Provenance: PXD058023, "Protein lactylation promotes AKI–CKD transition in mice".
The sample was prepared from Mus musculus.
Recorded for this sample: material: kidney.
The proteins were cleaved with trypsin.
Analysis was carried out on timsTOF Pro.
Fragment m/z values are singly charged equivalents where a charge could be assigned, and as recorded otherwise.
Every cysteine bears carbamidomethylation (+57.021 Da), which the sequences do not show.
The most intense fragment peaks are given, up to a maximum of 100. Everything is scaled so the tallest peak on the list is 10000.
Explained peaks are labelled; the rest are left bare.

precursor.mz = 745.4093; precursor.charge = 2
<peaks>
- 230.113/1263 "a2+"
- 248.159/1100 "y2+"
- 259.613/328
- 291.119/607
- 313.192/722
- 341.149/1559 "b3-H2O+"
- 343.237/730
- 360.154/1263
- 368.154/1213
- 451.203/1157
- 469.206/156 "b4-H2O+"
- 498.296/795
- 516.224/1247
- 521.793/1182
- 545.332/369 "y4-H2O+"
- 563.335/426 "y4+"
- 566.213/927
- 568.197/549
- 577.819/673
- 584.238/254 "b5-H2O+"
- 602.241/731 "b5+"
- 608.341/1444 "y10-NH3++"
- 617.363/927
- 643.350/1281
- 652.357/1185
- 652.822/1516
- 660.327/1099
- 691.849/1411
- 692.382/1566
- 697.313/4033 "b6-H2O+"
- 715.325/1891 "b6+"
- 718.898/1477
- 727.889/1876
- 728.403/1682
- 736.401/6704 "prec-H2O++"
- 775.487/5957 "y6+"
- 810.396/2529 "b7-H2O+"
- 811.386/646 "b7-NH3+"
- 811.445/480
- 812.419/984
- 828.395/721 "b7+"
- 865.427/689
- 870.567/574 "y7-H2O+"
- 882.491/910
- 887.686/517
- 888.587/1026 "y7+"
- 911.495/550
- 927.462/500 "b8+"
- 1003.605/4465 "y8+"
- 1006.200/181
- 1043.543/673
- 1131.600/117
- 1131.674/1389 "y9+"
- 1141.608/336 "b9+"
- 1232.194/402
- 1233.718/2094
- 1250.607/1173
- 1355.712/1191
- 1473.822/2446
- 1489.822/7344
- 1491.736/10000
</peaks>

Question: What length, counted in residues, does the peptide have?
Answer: 12 residues in total.

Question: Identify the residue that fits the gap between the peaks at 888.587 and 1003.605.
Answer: The observed gap, 115.018, agrees with the residue mass of aspartate (D), 115.027.

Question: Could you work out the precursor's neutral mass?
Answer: (m/z − 1.00728) × 2 = 1488.804 Da.

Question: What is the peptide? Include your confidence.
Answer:
  EQTQDLIVK[hydroxyisobutyryl]TTK - probable, 85%
  something else - unlikely, 15%

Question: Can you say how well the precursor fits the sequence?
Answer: Referenced to the computed m/z of 745.4090, the error is +0.3 ppm.

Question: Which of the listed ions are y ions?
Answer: y2, y4, y6, y7, y8 and y9.